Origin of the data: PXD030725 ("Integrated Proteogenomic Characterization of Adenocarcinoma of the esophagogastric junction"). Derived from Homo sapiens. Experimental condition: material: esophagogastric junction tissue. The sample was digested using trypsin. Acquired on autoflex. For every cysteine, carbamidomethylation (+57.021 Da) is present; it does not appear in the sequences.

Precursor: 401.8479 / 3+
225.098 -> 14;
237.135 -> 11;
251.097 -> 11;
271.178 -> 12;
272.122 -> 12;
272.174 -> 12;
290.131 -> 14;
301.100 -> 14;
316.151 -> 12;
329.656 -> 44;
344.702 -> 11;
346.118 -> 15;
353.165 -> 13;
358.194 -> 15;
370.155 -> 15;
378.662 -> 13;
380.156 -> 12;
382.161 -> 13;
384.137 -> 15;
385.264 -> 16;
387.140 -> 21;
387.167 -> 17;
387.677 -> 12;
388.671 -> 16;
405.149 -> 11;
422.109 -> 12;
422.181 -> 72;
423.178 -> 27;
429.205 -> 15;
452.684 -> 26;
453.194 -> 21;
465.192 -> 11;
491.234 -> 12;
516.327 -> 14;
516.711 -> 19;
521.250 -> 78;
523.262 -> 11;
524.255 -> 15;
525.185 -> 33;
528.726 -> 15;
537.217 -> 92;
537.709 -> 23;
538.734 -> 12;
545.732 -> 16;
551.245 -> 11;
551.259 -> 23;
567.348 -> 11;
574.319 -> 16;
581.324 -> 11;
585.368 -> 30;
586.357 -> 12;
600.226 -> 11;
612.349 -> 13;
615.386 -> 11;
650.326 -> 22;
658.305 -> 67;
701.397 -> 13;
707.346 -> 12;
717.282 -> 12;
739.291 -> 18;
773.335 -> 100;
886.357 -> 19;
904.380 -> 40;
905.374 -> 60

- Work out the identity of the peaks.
  422.181 [y3 +SCR] | 521.250 [y4 +V] | 658.305 [y5 +H] | 329.656 [y5²⁺] | 773.335 [y6 +D] | 387.167 [y6²⁺] | 904.380 [y7 +M] | 452.684 [y7²⁺] | 545.732 [y8²⁺ +W] | 405.149 [y3-NH3] | 378.662 [y6-NH3²⁺] | 886.357 [y7-H2O] | 537.217 [y8-NH3²⁺] | 272.174 [a2] | 237.135 [HV internal]

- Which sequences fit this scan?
  IWMDHVSCR
Reliability: confident, 99%